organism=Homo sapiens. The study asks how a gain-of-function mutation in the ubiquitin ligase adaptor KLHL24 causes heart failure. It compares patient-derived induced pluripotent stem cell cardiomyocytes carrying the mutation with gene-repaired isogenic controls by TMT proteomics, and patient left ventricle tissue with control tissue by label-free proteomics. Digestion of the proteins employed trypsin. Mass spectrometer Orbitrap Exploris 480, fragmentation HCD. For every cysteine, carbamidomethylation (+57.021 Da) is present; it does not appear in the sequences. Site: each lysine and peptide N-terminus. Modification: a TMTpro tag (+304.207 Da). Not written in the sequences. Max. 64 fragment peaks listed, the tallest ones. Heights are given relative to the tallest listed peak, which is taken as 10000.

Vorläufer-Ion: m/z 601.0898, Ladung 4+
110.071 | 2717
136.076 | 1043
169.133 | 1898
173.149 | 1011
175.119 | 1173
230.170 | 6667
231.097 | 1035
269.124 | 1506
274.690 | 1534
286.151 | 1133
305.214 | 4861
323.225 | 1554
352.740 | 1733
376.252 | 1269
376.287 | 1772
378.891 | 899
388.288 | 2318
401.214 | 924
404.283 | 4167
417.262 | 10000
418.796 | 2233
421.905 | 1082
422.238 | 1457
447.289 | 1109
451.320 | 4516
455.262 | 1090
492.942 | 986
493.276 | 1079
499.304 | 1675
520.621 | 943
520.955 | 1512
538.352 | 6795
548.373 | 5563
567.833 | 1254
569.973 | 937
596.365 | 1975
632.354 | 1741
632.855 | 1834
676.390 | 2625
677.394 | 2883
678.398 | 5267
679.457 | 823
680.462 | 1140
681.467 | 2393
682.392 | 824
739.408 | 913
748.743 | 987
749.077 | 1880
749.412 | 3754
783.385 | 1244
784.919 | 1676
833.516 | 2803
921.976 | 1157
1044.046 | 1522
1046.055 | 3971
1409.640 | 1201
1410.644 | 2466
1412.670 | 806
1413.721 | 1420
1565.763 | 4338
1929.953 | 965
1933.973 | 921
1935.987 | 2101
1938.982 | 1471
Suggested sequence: VKPEEMMDERPK
Posterior probability: 99%
Molecular formula: C86[13C]21H180N20[15N]6O30S2
Calculated mass: 2400.3327 Da
Mass error: -1.1 ppm
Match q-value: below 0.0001
Taxon: Homo sapiens
Residues the ladder does not order: P3-E5, M6-D8
Peak assignments: {"274.69": "y2²⁺", "305.21": "tag ion", "352.74": "y3²⁺", "376.29": "a1", "404.28": "b1", "417.26": "y4²⁺", "418.80": "b2²⁺", "451.32": "y1", "548.37": "y2", "596.37": "b5²⁺", "783.39": "y10²⁺", "784.92": "b8²⁺", "833.52": "y4", "1565.76": "y10"}